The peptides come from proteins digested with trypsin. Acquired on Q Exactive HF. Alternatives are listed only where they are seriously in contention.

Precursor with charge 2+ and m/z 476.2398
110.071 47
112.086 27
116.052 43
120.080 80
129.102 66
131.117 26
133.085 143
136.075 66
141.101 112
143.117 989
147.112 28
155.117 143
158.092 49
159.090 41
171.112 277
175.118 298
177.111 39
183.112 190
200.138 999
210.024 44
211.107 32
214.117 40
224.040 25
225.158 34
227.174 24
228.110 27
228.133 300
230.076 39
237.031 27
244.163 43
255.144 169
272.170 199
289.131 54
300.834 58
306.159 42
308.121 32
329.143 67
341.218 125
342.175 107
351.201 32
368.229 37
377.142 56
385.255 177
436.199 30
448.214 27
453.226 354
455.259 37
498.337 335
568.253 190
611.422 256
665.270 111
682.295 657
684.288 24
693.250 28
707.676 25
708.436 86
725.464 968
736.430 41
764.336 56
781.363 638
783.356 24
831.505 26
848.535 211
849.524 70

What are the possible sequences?
1. GIVNDFMR 99%

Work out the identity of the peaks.
175.12: y1; 306.16: y2; 453.23: y3; 568.25: y4; 682.30: y5; 781.36: y6; 171.11: b2; 158.09: y1-17; 289.13: y2-17; 436.20: y3-17; 665.27: y5-17; 764.34: y6-17; 143.12: a2; 329.14: int VND; 377.14: int NDF; 112.09: Imm-R-17; 120.08: Imm-F
Likely interfering peptide: NINLIIPR (2+, m/z 476.80): 228.13: b2; 272.17: y2; 342.18: b3; 385.26: y3; 455.26: b4; 498.34: y4; 611.42: y5; 725.46: y6